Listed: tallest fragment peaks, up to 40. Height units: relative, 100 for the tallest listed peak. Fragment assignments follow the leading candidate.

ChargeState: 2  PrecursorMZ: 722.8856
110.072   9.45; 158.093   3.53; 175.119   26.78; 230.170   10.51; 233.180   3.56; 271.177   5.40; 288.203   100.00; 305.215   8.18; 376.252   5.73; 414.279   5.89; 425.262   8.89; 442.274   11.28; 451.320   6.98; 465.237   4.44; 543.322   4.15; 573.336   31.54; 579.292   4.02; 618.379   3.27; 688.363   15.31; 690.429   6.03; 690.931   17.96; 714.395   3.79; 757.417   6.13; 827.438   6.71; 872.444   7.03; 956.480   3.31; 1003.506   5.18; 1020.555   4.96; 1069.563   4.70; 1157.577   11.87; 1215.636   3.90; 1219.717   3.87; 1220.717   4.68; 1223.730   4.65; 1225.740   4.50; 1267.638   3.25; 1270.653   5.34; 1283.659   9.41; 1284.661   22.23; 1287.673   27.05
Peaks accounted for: 175.119 (y1); 288.203 (y2); 573.336 (y5); 688.363 (y6); 1003.506 (y9); 442.274 (b1); 543.322 (b2); 757.417 (b4); 872.444 (b5); 465.237 (b6++); 1157.577 (b8); 579.292 (b8++); 1270.653 (b9); 158.093 (y1-NH3); 271.177 (y2-NH3); 414.279 (a1); 110.072 (Imm-H); 305.215 (intact tag)
Peptide candidates:
#1 (+304.21)-HTVDDGLDIR (confidence 90%)
Formula: C55[13C]7H102N16[15N]2O21
Calculated mass: 1443.7642 Da
Bond coverage: 7 of 9
Taxon: Homo sapiens
Neutral mass: 1443.757 Da
Order not shown by the fragments: V3-D4, L7-D8
Likely also present: (+304.21)-ALEATTEHIR, 2+, precursor 722.91. Ions: 425.262 (y3); 618.379 (b3); 827.438 (y7); 956.480 (y8); 1020.555 (b7); 1069.563 (y9)

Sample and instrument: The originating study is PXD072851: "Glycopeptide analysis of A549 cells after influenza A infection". Sample details: organism: Homo sapiens; influenza A virus; strain: A549; material: cells; fraction: F14. Enzymatic digestion was performed using trypsin. The peptide ions were fragmented by HCD.